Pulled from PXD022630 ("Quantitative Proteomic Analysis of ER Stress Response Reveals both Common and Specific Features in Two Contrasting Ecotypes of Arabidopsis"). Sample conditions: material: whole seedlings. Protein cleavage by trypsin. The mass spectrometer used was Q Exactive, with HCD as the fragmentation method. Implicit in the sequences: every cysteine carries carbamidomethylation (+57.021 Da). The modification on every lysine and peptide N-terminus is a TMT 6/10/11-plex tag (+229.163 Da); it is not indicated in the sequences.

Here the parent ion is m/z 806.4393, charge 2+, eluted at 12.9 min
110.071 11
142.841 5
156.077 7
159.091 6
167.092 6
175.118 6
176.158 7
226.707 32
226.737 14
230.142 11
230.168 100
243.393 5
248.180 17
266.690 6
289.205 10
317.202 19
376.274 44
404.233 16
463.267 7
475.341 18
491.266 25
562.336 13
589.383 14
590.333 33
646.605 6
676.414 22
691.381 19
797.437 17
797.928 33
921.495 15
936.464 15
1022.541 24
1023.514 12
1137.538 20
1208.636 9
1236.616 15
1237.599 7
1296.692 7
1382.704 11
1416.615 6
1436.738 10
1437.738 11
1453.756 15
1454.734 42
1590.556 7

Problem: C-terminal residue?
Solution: Residue: lysine (K).

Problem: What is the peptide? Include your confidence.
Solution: SSSVTNMSNVK (confident, 99%)

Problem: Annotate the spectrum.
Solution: 230.17 (whole tag), 289.21 (a1), 317.20 (b1), 376.27 (y1), 404.23 (b2), 463.27 (a3), 475.34 (y2), 491.27 (b3), 562.34 (a4), 589.38 (y3), 590.33 (b4), 676.41 (y4), 691.38 (b5), 797.44 (prec-H2O++), 797.93 (prec-NH3++), 921.50 (y6), 936.46 (b7), 1022.54 (y7), 1023.51 (b8), 1137.54 (b9), 1208.64 (y9), 1236.62 (b10), 1237.60 (b10 isotope)

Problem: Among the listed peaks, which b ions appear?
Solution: b1, b2, b3, b4, b5, b7, b8, b9 and b10.

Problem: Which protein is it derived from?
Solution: Uncharacterized protein T31B5_80 (T31B5_80, Q9LYV0), residues 40 to 50 (not unique: other genes encoding it, 2).

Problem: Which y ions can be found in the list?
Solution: y1, y2, y3, y4, y6, y7 and y9.